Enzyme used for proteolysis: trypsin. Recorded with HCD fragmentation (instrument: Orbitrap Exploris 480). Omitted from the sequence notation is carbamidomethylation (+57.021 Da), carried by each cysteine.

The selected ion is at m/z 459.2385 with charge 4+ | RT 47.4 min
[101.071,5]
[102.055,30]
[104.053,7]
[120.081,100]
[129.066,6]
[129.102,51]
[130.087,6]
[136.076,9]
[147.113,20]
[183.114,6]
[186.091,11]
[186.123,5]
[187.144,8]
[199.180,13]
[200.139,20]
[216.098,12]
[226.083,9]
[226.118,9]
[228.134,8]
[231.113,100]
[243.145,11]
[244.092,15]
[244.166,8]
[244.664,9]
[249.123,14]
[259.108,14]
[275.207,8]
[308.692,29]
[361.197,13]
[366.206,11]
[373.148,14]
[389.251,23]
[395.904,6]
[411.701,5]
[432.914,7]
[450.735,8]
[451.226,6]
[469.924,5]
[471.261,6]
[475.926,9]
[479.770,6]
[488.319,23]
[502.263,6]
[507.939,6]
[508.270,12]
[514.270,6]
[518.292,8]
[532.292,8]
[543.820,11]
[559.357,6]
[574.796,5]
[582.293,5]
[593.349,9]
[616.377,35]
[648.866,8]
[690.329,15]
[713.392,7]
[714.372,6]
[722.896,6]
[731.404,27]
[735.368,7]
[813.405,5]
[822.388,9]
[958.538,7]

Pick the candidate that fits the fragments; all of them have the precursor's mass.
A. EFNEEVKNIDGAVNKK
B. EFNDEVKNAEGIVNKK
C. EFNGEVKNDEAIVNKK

Option A. Matched ions (b and y): 15 for A, 5 for B and 5 for C.

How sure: 0.99
Fragment annotation: 147.113 (y1), 275.207 (y2), 389.251 (y3), 488.319 (y4), 244.664 (y4^2), 559.357 (y5), 616.377 (y6), 308.692 (y6^2), 731.404 (y7), 366.206 (y7^2), 958.538 (y9), 479.770 (y9^2), 543.820 (y10^2), 593.349 (y11^2), 395.904 (y11^3), 129.102 (y1-H2O), 130.087 (y1-NH3), 713.392 (y7-H2O), 714.372 (y7-NH3), 471.261 (y9-NH3^2), 648.866 (y12-H2O^2), 259.108 (b2-H2O), 373.148 (b3-H2O), 102.055 (a1), 249.123 (a2), 101.071 (int. GA-CO), 129.066 (int. GA), 200.139 (int. NI-CO), 216.098 (int. NE-CO), 226.083 (int. NE-H2O), 228.134 (int. NI), 243.145 (int. KN), 244.092 (int. NE), 120.081 (F immonium)